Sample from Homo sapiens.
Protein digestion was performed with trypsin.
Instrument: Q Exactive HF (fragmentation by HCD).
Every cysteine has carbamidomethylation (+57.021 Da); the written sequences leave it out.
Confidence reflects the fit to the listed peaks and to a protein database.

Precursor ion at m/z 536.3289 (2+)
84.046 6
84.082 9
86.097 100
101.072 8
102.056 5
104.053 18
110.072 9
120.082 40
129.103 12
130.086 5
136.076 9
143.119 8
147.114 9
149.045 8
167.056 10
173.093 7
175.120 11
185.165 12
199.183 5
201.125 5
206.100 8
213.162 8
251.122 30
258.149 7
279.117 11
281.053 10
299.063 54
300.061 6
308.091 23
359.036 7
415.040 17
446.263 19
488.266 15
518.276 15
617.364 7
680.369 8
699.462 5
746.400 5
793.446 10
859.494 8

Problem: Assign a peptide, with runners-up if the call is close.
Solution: LVLELESLR
Conf.: 0.98
Next best: none close

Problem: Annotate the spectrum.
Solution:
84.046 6 immonium E-H2O
84.082 9 n/a
86.097 100 immonium L/I
101.072 8 n/a
102.056 5 immonium E
104.053 18 n/a
110.072 9 n/a
120.082 40 n/a
129.103 12 n/a
130.086 5 n/a
136.076 9 n/a
143.119 8 n/a
147.114 9 n/a
149.045 8 n/a
167.056 10 n/a
173.093 7 n/a
175.120 11 y1
185.165 12 a2
199.183 5 n/a
201.125 5 n/a
206.100 8 n/a
213.162 8 b2
251.122 30 n/a
258.149 7 n/a
279.117 11 n/a
281.053 10 n/a
299.063 54 n/a
300.061 6 n/a
308.091 23 n/a
359.036 7 n/a
415.040 17 n/a
446.263 19 n/a
488.266 15 n/a
518.276 15 n/a
617.364 7 y5
680.369 8 n/a
699.462 5 n/a
746.400 5 y6
793.446 10 n/a
859.494 8 y7

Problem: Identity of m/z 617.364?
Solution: The ion observed at m/z 617.364 is y5. It represents the last 5 residues (LESLR), charge 1+.